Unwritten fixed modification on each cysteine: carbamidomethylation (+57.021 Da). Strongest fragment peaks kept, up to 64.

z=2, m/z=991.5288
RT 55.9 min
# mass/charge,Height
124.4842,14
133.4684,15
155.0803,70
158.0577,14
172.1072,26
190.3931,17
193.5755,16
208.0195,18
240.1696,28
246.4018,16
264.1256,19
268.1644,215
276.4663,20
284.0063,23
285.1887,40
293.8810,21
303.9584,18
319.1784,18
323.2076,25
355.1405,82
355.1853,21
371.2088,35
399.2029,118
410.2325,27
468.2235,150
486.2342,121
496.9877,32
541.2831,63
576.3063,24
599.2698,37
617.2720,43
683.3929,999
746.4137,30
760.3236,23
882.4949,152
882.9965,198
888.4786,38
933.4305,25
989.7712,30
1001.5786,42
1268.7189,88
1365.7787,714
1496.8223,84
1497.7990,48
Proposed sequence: SMPGLMPPGLLAAAVSGLGSR
Confidence: fairly high
Alternative assignments: none
Elemental formula: C86H148N24O25S2
Precursor error: -2.9 ppm
Explained intensity: 84%
Backbone bonds with an ion: 9 of 20
Source protein: Interferon regulatory factor 2-binding protein 1 (IRF2BP1, Q8IU81)
Organism: Homo sapiens
Marked peaks: y_15^2+ (683.39), y_15 (1365.78), internal PGL (268.16), y_19^2+ isotope (883.00), y_19^2+ (882.49), b_5-18 (468.22), b_5 (486.23), internal MPGL (399.20), y_14 (1268.72), y_16 (1496.82), b_4-18 (355.14), internal PG (155.08), b_6 (617.27), y_11 (1001.58), y_10 (888.48), b_6-18 (599.27), y_8 (746.41), y_6 (576.31), y_3 (319.18)

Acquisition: The sample was sourced from Homo sapiens. MS2 fragmentation method: HCD.